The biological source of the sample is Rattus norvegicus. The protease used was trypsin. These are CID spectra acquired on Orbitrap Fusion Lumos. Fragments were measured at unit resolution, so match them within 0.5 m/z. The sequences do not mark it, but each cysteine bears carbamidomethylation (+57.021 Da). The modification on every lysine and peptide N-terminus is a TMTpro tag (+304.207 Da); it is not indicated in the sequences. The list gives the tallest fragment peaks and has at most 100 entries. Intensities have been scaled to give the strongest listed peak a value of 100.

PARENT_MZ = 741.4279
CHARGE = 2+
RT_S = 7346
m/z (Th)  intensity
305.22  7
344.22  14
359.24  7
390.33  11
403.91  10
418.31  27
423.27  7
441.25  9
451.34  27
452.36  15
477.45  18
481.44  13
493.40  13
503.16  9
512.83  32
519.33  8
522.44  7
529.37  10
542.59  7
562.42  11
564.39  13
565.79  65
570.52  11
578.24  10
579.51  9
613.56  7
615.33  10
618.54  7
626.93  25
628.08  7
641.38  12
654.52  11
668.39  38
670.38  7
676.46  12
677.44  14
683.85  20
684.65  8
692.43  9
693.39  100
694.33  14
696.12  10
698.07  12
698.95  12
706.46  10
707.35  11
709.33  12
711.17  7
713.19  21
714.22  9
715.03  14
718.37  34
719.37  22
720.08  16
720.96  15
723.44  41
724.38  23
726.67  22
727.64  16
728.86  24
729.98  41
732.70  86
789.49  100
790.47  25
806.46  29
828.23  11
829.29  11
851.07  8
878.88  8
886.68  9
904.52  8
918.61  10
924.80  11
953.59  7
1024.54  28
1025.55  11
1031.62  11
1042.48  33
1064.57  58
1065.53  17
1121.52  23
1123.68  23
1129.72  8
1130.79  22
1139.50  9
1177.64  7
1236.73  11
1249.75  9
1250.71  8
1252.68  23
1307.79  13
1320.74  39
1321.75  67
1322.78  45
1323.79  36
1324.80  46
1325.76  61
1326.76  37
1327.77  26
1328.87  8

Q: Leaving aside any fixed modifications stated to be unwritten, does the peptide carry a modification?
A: Nope.

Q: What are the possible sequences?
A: LCDIFAVLAR
Match confidence: 99%
Competing matches: none found

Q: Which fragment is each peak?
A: 359.24: y3 | 390.33: a1 | 418.31: b1 | 441.25: y4-NH3 | 529.37: y5 | 578.24: b2 | 676.46: y6 | 693.39: b3 | 694.33: b3 13C | 732.70: parent-H2O++ | 789.49: y7 | 790.47: y7 13C | 806.46: b4 | 904.52: y8 | 953.59: b5 | 1024.54: b6 | 1025.55: b6 13C | 1064.57: y9 | 1065.53: y9 13C | 1123.68: b7 | 1236.73: b8 | 1307.79: b9

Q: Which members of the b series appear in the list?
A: b1, b2, b3, b4, b5, b6, b7, b8 and b9.

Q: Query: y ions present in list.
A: y3, y5, y6, y7, y8 and y9.

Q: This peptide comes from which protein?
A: Ran-binding protein 6 (Ranbp6, D4A634), residues 117 to 126.